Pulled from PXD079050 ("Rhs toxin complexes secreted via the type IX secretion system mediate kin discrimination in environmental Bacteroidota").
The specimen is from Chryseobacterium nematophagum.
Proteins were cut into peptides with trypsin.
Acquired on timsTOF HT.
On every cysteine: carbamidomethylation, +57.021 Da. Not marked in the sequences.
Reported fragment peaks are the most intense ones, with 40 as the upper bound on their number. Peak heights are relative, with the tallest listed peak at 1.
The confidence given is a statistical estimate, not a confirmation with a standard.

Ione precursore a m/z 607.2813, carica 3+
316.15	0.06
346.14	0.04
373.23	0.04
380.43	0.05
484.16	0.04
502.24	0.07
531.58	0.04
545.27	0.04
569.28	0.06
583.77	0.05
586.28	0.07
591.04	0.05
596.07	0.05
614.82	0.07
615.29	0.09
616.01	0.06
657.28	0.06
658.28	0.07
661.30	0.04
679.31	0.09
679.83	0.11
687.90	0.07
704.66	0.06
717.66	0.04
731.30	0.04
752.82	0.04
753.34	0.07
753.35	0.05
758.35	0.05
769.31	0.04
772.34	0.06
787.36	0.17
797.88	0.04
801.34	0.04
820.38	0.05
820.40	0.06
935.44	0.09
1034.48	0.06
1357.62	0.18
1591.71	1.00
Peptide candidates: {"DISFEGHVDEEQMKR": 0.99}
Mods: none
Formula: C76H118N22O28S
Mass error: +0.8 ppm
Share of listed intensity explained: 51%
Protein: OsmC family peroxiredoxin (D1632_15315, A0A3M7LA79)
Protein's organism: Chryseobacterium nematophagum
Observed mass: 1818.822 Da
Interpreted peaks:
316.15  b3
586.28  y9^2+
679.31  y11^2+
787.36  y13-18^2+
820.40  y6
935.44  y7
1034.48  y8
1357.62  y11
1591.71  y13